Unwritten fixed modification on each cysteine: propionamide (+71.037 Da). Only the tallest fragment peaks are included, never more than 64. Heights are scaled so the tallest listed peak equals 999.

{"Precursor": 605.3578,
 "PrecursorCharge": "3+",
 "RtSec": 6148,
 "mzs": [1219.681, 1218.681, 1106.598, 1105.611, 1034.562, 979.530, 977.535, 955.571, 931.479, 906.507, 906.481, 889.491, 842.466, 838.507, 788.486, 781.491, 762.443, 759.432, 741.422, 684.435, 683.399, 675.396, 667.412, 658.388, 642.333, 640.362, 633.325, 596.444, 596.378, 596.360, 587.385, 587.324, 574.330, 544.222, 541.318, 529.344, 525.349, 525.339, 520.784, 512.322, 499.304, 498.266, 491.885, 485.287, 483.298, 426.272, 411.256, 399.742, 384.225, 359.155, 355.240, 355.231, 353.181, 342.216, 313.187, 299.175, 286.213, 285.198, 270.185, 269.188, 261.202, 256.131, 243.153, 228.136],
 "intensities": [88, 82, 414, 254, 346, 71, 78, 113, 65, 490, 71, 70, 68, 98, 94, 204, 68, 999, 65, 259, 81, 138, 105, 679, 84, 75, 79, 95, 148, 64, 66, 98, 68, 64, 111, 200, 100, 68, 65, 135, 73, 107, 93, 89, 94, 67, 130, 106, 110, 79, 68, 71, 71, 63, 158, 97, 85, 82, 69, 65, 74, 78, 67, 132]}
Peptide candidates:
* AIIGVAAIAGAFTEQILR 0.99
Molecular formula: C83H140N22O23
Calculated mass: 1813.0462 Da
Precursor error: +3.0 ppm
Share of listed intensity explained: 48%
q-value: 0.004
Source protein: NADP-dependent malic enzyme, mitochondrial (ME3, Q16798)
Organism: Homo sapiens
Neutral mass: 1813.052 Da
Cleavage: one end was not made by the enzyme
Residues the ladder does not order: A1-G4, V5-A6, Q15-R18
Fragment annotation: {"internal GVA": 228.14, "internal AIAG": 313.19, "b4": 355.23, "internal TEQ": 359.16, "y4-NH3": 512.32, "b6": 525.34, "y4": 529.34, "b7": 596.38, "y5": 658.39, "y6-H2O": 741.42, "y6": 759.43, "y7-NH3": 889.49, "y7": 906.51, "y8": 977.54, "y9": 1034.56, "y10": 1105.61, "y11": 1218.68, "y11 M+1": 1219.68}

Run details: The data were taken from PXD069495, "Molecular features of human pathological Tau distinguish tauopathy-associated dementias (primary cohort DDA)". Sample source (organism): Homo sapiens. Experimental condition: material: cerebral cortex; clinical group: chronic traumatic encephalopathy; extract: sarkosyl-insoluble fraction. Protease for the digest: trypsin. Spectrometer: timsTOF Pro.